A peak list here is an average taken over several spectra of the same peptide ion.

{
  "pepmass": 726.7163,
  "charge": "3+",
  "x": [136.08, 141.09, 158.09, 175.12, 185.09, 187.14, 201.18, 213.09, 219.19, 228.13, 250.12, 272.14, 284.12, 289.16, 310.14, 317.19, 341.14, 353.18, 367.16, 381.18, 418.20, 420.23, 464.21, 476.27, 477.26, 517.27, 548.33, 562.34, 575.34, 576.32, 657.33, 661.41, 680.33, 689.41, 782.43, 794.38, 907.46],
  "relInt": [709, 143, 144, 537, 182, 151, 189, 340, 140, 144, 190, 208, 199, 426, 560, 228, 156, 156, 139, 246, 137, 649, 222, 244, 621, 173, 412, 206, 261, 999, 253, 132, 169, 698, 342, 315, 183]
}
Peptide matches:
- [+304.2054]-N[+0.9840]GVIPPDATTLNYVENR: 99%
Share of listed intensity explained: 73%
Taxon: Arabidopsis thaliana
Residues the ladder does not order: P5-T10
Fragment ions: Y immonium = 136.08, y1-NH3 = 158.09, y1 = 175.12, PD-CO internal = 185.09, PD internal = 213.09, LN internal = 228.13, y2-NH3 = 272.14, PDA internal = 284.12, y2 = 289.16, PPD internal = 310.14, PPDA internal = 381.18, y3 = 418.20, b1 = 420.23, b2 = 477.26, y4 = 517.27, a3 = 548.33, b3 = 576.32, a4 = 661.41, y5 = 680.33, b4 = 689.41, y6 = 794.38, y7 = 907.46

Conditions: Sample: Arabidopsis thaliana. The fragmentation method was HCD.